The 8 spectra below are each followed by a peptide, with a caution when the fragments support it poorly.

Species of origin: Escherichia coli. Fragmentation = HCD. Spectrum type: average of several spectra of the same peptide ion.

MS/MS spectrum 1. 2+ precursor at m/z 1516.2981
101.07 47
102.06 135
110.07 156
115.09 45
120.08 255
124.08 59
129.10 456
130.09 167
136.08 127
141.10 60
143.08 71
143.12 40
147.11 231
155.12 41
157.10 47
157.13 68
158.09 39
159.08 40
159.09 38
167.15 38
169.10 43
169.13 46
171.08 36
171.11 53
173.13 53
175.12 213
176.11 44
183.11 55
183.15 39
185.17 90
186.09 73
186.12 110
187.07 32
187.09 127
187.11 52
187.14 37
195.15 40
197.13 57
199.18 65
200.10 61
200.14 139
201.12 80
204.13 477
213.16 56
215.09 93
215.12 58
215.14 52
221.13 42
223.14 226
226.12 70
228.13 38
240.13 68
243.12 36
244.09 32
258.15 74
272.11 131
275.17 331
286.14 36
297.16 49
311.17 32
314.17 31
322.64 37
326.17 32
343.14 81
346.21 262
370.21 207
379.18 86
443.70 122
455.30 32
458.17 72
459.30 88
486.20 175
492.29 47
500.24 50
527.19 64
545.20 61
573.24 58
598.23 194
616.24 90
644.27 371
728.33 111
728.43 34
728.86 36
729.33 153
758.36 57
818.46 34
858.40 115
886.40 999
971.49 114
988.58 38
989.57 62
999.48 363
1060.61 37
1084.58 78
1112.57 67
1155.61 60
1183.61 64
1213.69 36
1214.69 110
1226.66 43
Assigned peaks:
* 102.06 = immonium E
* 120.08 = immonium F
* 129.10 = y1-H2O
* 130.09 = y1-NH3
* 143.12 = a2
* 147.11 = y1
* 171.11 = b2
* 186.12 = y2-H2O
* 187.11 = y2-NH3
* 200.10 = AAG internal
* 204.13 = y2
* 244.09 = GAD internal
* 258.15 = y3-NH3
* 275.17 = y3
* 314.17 = ALE internal
* 346.21 = y4
* 459.30 = y5
* 1155.61 = b12-NH3
Candidate sequences:
1. LGIMPGFGGSVRMPRM[+15.9949]LGADSALEIIAAGK (35%)
2. LGIMPGFGGSVRM[+15.9949]PRMLGADSALEIIAAGK (20%)
3. LGIM[+15.9949]PGFGGSVRMPRMLGADSALEIIAAGK (5%)
4. something unlisted (40%)
The fragments leave the site open.

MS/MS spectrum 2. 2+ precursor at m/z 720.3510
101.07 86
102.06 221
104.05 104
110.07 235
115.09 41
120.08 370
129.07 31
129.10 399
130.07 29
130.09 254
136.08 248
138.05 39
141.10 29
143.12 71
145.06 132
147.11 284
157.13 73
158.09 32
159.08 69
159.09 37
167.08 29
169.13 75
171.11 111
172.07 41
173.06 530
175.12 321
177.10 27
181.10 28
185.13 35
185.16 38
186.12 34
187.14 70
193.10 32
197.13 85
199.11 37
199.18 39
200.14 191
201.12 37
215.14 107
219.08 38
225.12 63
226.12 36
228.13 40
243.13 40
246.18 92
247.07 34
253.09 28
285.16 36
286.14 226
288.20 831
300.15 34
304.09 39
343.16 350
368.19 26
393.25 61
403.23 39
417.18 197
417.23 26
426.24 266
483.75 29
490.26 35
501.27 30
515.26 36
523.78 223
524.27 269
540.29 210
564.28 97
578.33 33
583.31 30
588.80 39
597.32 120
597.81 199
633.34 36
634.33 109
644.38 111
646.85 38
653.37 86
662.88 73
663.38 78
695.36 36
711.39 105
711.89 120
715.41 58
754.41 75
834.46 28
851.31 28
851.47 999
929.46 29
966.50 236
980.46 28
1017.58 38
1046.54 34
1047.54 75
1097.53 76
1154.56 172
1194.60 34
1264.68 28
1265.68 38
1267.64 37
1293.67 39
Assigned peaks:
* 102.06 = immonium E
* 104.05 = immonium M
* 110.07 = immonium H
* 143.12 = LG-CO internal
* 145.06 = a1
* 158.09 = y1-NH3
* 171.11 = LG internal
* 173.06 = b1
* 175.12 = y1
* 181.10 = PT-H2O internal
* 187.14 = TI-CO internal
* 197.13 = TI-H2O internal
* 199.11 = PT internal
* 215.14 = TI internal
* 219.08 = MD-CO internal
* 247.07 = MD internal
* 253.09 = HD internal
* 286.14 = b2
* 288.20 = y2
* 304.09 = GMD internal
* 343.16 = b3
* 403.23 = y3
* 417.18 = LGMD internal
* 417.23 = y7-H2O++
* 426.24 = y7++
* 483.75 = y8++
* 540.29 = y4
* 564.28 = PTIHD internal
* 634.33 = y11++
* 653.37 = y5
* 754.41 = y6
* 834.46 = y7-NH3
* 851.47 = y7
* 966.50 = y8
* 1097.53 = y9
* 1154.56 = y10
* 1267.64 = y11
Candidate sequences:
1. [+43.0058]-ELGMDPTIHDIR (99%)
PTMs: carbamylation on the N-terminus
Taxon: Escherichia coli

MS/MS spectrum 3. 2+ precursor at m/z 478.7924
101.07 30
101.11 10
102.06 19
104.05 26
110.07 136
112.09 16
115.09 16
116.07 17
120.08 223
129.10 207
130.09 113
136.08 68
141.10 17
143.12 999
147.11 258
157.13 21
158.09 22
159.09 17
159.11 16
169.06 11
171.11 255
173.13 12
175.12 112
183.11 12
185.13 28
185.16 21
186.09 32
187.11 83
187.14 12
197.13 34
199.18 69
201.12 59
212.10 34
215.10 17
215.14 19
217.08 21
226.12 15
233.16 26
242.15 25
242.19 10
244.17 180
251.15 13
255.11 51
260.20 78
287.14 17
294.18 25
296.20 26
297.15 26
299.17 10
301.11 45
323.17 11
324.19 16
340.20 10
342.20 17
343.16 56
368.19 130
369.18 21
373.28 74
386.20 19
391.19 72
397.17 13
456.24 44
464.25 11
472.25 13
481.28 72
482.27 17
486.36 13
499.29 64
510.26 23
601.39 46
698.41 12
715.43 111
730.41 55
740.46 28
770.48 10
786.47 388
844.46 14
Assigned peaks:
* 101.11 = immonium K
* 129.10 = y1-H2O
* 130.09 = y1-NH3
* 143.12 = a2
* 147.11 = y1
* 157.13 = IA-CO internal
* 158.09 = AN-CO internal
* 171.11 = b2
* 185.13 = IA internal
* 186.09 = AN internal
* 242.15 = b3
* 242.19 = y2-H2O
* 260.20 = y2
* 299.17 = IAN internal
* 301.11 = ANS[+27.9949] internal
* 324.19 = S[+27.9949]IL-H2O internal
* 342.20 = S[+27.9949]IL internal
* 343.16 = NS[+27.9949]I internal
* 373.28 = y3
* 456.24 = NS[+27.9949]IL internal
* 486.36 = y4
* 601.39 = y5
* 698.41 = y6-NH3
* 715.43 = y6
* 786.47 = y7
Candidate sequences:
1. GIANS[+27.9949]ILIK (99%)
PTMs: formylation on S5
Taxon: Escherichia coli

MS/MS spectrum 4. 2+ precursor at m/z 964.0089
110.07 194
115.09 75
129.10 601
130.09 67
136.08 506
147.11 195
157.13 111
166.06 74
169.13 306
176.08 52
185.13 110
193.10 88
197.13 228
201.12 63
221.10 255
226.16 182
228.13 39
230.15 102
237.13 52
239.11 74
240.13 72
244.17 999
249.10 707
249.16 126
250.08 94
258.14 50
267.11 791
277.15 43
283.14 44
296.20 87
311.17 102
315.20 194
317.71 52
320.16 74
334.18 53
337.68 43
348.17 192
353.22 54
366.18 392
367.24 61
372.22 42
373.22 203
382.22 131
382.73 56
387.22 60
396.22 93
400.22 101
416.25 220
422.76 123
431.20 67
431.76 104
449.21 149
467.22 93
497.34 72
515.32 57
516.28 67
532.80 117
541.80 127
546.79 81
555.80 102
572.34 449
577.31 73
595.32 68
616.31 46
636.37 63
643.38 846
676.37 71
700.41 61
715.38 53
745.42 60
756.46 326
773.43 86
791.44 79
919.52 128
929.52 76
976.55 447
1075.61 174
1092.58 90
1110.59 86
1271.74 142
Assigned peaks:
* 110.07 = immonium H
* 129.10 = y1-H2O
* 130.09 = y1-NH3
* 136.08 = immonium Y
* 147.11 = y1
* 157.13 = IA-CO internal
* 169.13 = PV-CO internal
* 185.13 = IA internal
* 197.13 = PV internal
* 201.12 = VT internal
* 226.16 = y2-H2O
* 228.13 = AGV internal
* 239.11 = a2
* 240.13 = GVT-H2O internal
* 244.17 = y2
* 249.10 = b2-H2O
* 249.16 = YI-CO internal
* 258.14 = GVT internal
* 267.11 = b2
* 277.15 = YI internal
* 296.20 = PVV internal
* 315.20 = y3
* 320.16 = VGY internal
* 334.18 = GYI internal
* 353.22 = PVVG internal
* 416.25 = y4
* 515.32 = y5
* 516.28 = PVVGY internal
* 572.34 = y6
* 636.37 = y13++
* 643.38 = y7
* 700.41 = y14++
* 756.46 = y8
* 919.52 = y9
* 976.55 = y10
* 1075.61 = y11
* 1271.74 = y13
Candidate sequences:
1. HEM[+15.9949]NKPVVGYIAGVTAPK (99%)
PTMs: oxidation on M3

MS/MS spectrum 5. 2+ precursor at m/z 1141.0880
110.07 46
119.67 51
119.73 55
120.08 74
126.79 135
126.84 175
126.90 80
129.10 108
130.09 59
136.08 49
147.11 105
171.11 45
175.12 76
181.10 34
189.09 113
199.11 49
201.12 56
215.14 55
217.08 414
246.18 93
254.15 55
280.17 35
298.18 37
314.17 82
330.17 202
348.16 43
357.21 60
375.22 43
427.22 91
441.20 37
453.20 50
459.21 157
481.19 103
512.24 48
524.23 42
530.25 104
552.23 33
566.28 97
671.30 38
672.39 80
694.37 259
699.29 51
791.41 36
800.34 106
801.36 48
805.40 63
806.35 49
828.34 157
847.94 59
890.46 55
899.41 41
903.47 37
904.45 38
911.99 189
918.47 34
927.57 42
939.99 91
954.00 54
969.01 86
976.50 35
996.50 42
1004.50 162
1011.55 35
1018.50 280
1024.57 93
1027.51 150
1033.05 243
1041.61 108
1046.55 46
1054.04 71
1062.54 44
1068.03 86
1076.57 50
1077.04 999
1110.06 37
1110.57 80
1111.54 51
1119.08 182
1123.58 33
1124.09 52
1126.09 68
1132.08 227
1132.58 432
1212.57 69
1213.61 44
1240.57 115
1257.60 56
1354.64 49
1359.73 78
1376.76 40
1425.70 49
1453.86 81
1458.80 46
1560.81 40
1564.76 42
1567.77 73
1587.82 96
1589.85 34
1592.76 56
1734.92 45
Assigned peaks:
* 120.08 = immonium F
* 129.10 = y1-H2O
* 130.09 = y1-NH3
* 147.11 = y1
* 189.09 = a2
* 217.08 = b2
* 246.18 = y2
* 280.17 = PTV-H2O internal
* 298.18 = PTV internal
* 314.17 = ALE internal
* 330.17 = b3
* 348.16 = AFE internal
* 357.21 = y3-H2O
* 375.22 = y3
* 427.22 = PTVE internal
* 453.20 = a4
* 481.19 = b4
* 524.23 = a5
* 552.23 = b5
* 671.30 = a6
* 672.39 = y6
* 699.29 = b6
* 800.34 = a7
* 801.36 = a7 iso1
* 805.40 = b14++
* 828.34 = b7
* 904.45 = b16++
* 927.57 = y8
* 976.50 = y17++
* 1018.50 = b18++
* 1024.57 = y9-NH3
* 1033.05 = y18++
* 1041.61 = y9
* 1068.03 = b19++
* 1111.54 = b10
* 1132.08 = prec-H2O++
* 1132.58 = prec-NH3++
* 1212.57 = a11
* 1240.57 = b11
* 1453.86 = y13
* 1592.76 = b14-NH3
Candidate sequences:
1. SELEAFEVALENVRPTVEVK with a sodium ion in place of a proton (+21.982 Da); the site is not settled (99%)
Taxon: Escherichia coli

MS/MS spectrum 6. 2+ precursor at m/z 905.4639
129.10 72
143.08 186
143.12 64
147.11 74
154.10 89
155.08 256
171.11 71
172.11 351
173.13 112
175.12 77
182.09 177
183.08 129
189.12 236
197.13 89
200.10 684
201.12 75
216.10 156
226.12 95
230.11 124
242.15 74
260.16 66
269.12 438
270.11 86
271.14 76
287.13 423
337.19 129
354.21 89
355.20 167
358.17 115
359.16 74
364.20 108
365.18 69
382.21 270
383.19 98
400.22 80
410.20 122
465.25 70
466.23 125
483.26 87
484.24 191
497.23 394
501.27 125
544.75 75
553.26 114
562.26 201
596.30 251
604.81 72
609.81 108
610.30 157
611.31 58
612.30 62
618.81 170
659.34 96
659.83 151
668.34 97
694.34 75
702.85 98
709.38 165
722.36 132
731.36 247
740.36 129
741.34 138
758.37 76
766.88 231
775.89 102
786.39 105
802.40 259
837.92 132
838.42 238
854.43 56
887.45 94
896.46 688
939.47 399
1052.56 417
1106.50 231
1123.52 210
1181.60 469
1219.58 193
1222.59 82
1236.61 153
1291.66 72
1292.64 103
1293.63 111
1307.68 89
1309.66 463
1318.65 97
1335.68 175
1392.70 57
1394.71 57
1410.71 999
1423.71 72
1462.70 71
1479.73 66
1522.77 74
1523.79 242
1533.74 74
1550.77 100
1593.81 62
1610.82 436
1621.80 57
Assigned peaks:
* 143.08 = AA internal
* 171.11 = y2-H2O
* 172.11 = a2
* 173.13 = SI-CO internal
* 182.09 = b2-H2O
* 183.08 = b2-NH3
* 189.12 = y2
* 200.10 = b2
* 201.12 = SI internal
* 216.10 = SGA internal
* 230.11 = TQ internal
* 242.15 = y3-H2O
* 260.16 = y3
* 269.12 = b3-H2O
* 270.11 = b3-NH3
* 271.14 = GAAA internal
* 287.13 = b3
* 359.16 = TQE internal
* 382.21 = b4-H2O
* 383.19 = b4-NH3
* 400.22 = b4
* 483.26 = b5-H2O
* 484.24 = b5-NH3
* 611.31 = b6-H2O
* 612.30 = b6-NH3
* 740.36 = b7-H2O
* 741.34 = b7-NH3
* 758.37 = b7
* 838.42 = y9
* 854.43 = b8-NH3
* 896.46 = prec-H2O++
* 939.47 = y10
* 1052.56 = y11
* 1106.50 = b10-NH3
* 1123.52 = b10
* 1181.60 = y12
* 1219.58 = b11-NH3
* 1236.61 = b11
* 1291.66 = y13-H2O
* 1292.64 = y13-NH3
* 1293.63 = y13-NH3 iso1
* 1307.68 = a12
* 1309.66 = y13
* 1318.65 = b12-NH3
* 1335.68 = b12
* 1392.70 = y14-H2O
* 1410.71 = y14
* 1462.70 = b14-NH3
* 1479.73 = b14
* 1522.77 = a15
* 1523.79 = y15
* 1533.74 = b15-NH3
* 1550.77 = b15
* 1593.81 = a16
* 1610.82 = y16
* 1621.80 = b16
Candidate sequences:
1. QASITQELTEIVSGAAAV plus a sodium ion in place of a proton (+21.982 Da), site not determined (99%)
Taxon: Escherichia coli

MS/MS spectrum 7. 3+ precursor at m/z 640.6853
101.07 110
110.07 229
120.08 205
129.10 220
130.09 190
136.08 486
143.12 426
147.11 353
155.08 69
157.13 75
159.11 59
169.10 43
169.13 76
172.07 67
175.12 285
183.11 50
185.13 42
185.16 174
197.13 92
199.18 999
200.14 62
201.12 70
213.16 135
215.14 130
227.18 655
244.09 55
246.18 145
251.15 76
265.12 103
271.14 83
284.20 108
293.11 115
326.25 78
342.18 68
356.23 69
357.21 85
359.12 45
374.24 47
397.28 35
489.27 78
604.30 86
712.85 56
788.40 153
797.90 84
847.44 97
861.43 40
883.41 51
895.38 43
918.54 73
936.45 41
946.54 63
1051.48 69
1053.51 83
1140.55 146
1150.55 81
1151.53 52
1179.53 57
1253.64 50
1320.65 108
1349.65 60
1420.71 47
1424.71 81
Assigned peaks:
* 101.07 = immonium Q
* 129.10 = y1-H2O
* 130.09 = y1-NH3
* 147.11 = y1
* 157.13 = IA-CO internal
* 172.07 = GN internal
* 183.11 = IS-H2O internal
* 185.13 = IA internal
* 185.16 = LV-CO internal
* 199.18 = a2
* 201.12 = IS internal
* 213.16 = LV internal
* 227.18 = b2
* 244.09 = DQ internal
* 246.18 = y2
* 271.14 = VGN internal
* 284.20 = LVA internal
* 326.25 = b3
* 342.18 = AVGN internal
* 356.23 = y3-H2O
* 357.21 = y3-NH3
* 374.24 = y3
* 397.28 = b4
* 489.27 = y4
* 712.85 = y14++
* 797.90 = y16++
* 847.44 = y17++
* 883.41 = y8
* 1053.51 = y10
* 1140.55 = y11
* 1253.64 = y12
* 1424.71 = y14
Candidate sequences:
1. ILVAVGNISGIASVDDQVK with a sodium ion in place of a proton (+21.982 Da); the site is not settled (99%)
Taxon: Escherichia coli

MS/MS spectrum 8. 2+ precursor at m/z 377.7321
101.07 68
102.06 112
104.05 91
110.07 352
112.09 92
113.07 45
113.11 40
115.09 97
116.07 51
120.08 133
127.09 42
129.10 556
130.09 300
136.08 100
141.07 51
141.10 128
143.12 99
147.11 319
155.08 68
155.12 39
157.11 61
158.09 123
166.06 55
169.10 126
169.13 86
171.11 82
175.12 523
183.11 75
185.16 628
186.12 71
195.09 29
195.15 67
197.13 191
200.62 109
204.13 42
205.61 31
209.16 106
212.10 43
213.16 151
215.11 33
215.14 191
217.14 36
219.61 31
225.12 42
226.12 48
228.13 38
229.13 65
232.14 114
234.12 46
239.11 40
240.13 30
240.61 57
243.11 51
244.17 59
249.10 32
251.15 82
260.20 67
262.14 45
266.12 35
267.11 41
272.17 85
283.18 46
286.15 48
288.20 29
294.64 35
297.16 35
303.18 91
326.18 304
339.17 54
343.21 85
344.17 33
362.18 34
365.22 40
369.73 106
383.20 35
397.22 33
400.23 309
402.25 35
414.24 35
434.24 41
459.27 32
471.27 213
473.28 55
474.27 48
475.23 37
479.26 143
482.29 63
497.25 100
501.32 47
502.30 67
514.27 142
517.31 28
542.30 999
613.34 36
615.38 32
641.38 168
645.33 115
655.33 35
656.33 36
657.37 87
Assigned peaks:
* 112.09 = immonium R-NH3
* 157.11 = y1-H2O
* 158.09 = y1-NH3
* 175.12 = y1
* 185.16 = a2
* 195.15 = b2-H2O
* 200.62 = y4++
* 213.16 = b2
* 226.12 = GAP internal
* 272.17 = y2
* 297.16 = AGAP internal
* 326.18 = y3-NH3
* 343.21 = y3
* 383.20 = y4-NH3
* 400.23 = y4
* 471.27 = y5
* 542.30 = y6
* 641.38 = y7
Candidate sequences:
1. IVAAGAPR (55%)
2. IVAGAPAR (45%)